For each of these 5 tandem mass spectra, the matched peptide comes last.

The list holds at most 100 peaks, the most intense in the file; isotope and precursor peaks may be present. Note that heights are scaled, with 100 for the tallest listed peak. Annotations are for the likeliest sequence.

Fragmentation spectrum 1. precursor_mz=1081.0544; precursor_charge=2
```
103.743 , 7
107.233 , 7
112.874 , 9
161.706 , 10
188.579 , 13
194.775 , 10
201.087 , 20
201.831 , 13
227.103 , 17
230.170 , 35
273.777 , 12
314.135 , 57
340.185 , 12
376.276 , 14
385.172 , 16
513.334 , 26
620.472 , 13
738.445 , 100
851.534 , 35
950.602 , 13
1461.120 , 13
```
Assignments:
y1+ +K(tmt) 376.276
y2+ +H 513.334
y4+ +PQ 738.445
y5+ +L 851.534
y6+ +V 950.602
b3+ +(ac)-AAE 314.135
b4+ +A 385.172
internal AE 201.087
internal PE 227.103
cleaved tag 230.170
Ranking:
  (ac)-AAEASPEPDTAEVLPQHK(tmt) (confidence 90%)

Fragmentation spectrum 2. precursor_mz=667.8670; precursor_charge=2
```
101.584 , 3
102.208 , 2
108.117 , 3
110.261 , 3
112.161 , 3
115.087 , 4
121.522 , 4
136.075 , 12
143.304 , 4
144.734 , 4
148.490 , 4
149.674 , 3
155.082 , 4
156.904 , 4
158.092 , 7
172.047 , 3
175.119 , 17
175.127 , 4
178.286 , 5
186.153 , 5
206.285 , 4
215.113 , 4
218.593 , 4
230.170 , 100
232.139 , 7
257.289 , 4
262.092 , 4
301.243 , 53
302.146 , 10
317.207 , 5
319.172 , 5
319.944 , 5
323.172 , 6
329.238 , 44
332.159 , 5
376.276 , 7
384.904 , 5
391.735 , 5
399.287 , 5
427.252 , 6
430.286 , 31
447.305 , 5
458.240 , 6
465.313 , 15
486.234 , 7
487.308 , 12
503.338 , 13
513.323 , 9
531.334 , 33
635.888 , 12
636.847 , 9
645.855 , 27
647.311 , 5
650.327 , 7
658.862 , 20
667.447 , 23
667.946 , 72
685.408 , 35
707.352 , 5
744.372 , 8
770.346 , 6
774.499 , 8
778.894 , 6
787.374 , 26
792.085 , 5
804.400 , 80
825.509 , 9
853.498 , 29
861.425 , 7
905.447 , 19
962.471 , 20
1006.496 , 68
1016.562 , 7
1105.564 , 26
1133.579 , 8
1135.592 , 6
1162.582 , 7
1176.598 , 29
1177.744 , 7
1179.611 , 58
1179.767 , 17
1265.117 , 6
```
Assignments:
y1+ +R 175.119
y2+ +G 232.139
y3+ +S 319.172
y6+ +PAY 650.327
y7+ +G 707.352
y8+ +P 804.400
y9+ +T 905.447
y10+ +T 1006.496
b1+ +(tmt)-V 329.238
b2+ +T 430.286
b3+ +T 531.334
b5+ +PG 685.408
b7+ +PA 853.498
b8+ +Y 1016.562
y1-NH3+ 158.092
y2-NH3+ 215.113
y3-NH3+ 302.146
y8-NH3+ 787.374
b3-H2O+ 513.323
a1+ 301.243
a3+ 503.338
prec-H2O++ 658.862
internal PG 155.082
internal PGPA 323.172
internal PAY 332.159
internal PGPAY 486.234
immonium Y 136.075
cleaved tag 230.170
Ranking:
  (tmt)-VTTPGPAYSGR (confidence 99%)

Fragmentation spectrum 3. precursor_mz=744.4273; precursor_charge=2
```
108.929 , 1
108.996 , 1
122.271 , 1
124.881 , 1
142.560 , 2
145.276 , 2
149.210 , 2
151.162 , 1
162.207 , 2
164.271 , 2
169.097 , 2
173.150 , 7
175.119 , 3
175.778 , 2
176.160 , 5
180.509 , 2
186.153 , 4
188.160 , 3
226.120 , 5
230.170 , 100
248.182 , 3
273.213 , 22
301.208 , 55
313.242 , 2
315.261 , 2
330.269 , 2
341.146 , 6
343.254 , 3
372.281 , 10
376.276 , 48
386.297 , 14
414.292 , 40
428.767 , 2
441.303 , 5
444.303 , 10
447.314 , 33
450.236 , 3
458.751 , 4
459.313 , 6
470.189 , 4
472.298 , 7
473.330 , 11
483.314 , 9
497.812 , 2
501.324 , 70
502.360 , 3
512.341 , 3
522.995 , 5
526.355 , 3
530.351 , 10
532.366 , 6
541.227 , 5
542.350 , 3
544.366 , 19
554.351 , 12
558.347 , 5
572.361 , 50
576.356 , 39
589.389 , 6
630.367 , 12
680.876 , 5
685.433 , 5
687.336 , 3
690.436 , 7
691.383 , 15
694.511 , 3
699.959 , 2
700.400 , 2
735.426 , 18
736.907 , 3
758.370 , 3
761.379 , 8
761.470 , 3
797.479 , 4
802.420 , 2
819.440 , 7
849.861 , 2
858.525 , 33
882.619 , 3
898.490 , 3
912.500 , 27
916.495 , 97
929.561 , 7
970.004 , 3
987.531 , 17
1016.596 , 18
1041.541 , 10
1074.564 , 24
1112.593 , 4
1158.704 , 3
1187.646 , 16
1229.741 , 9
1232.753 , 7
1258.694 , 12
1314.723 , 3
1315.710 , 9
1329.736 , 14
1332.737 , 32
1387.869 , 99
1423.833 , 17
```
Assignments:
y1+ +K(tmt) 376.276
y2+ +A 447.314
y3+ +E 576.356
y4+ +D 691.383
y5+ +Q 819.440
y6+ +P 916.495
y6++ 458.751
y7+ +A 987.531
y8+ +S 1074.564
y9+ +L 1187.646
b1+ +(tmt)-A 301.208
b2+ +L 414.292
b3+ +S 501.324
b4+ +A 572.361
b6+ +PQ 797.479
b7+ +D 912.500
b8+ +E 1041.541
y3-H2O+ 558.347
y5-NH3+ 802.420
y6-H2O+ 898.490
y6-NH3++ 450.236
b3-H2O+ 483.314
b4-H2O+ 554.351
a1+ 273.213
a2+ 386.297
a3+ 473.330
a4+ 544.366
prec-H2O++ 735.426
internal AP 169.097
internal PQ 226.120
internal PQD 341.146
internal PQDE 470.189
internal PQDEA 541.227
cleaved tag 230.170
Ranking:
  (tmt)-ALSAPQDEAK(tmt) (confidence 99%)

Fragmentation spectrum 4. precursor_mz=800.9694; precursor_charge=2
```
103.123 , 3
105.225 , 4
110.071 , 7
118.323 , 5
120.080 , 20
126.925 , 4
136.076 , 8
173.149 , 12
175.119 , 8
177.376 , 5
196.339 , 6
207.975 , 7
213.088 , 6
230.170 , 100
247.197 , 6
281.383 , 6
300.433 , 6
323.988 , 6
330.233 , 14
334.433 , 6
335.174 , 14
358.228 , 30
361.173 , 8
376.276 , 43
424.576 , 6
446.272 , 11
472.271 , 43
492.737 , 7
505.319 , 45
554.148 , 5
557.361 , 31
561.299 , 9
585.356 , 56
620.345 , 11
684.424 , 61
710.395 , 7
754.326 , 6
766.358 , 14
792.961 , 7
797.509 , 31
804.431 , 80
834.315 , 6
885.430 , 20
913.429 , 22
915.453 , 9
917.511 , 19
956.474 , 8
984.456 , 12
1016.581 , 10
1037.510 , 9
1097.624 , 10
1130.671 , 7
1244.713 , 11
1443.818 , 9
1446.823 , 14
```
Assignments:
y1+ +K(tmt) 376.276
y2+ +E 505.319
y3+ +D 620.345
y5+ +PS 804.431
y6+ +L 917.511
y7+ +V 1016.581
b1+ +(tmt)-Q 358.228
b2+ +N 472.271
b3+ +I 585.356
b4+ +V 684.424
b5+ +L 797.509
a1+ 330.233
a3+ 557.361
cleaved tag 230.170
Ranking:
  (tmt)-QNIVLPSDEK(tmt) (confidence 99%)

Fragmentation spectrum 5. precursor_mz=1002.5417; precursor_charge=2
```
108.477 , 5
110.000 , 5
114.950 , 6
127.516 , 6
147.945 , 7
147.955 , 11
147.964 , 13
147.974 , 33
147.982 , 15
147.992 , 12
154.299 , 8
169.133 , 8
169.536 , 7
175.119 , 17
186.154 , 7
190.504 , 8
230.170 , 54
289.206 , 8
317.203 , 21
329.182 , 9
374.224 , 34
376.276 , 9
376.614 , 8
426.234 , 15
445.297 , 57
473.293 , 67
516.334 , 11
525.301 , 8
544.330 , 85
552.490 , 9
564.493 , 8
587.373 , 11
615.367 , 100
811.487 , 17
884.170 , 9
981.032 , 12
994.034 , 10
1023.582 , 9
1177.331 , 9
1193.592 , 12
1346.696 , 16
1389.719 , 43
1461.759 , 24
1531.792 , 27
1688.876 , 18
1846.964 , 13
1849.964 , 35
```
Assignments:
y1+ +R 175.119
y10+ 1193.592
y12+ +PV 1389.719
y14+ +AA 1531.792
b1+ +(tmt)-S 317.203
b2+ +G 374.224
b3+ +V 473.293
b4+ +A 544.330
b5+ +A 615.367
b7+ +PV 811.487
a1+ 289.206
a3+ 445.297
a4+ 516.334
a5+ 587.373
prec-NH3++ 994.034
internal VTQ 329.182
internal PVTQ 426.234
internal PVTQV 525.301
cleaved tag 230.170
Ranking:
  (tmt)-SGVAAPVTQVTMQTTQR (confidence 90%)

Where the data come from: The sample was prepared from Canis lupus familiaris. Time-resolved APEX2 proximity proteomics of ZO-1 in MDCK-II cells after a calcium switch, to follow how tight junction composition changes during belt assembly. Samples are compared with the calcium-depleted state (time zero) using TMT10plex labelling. Proteins were digested with trypsin. Analysis was carried out on Orbitrap Fusion Lumos.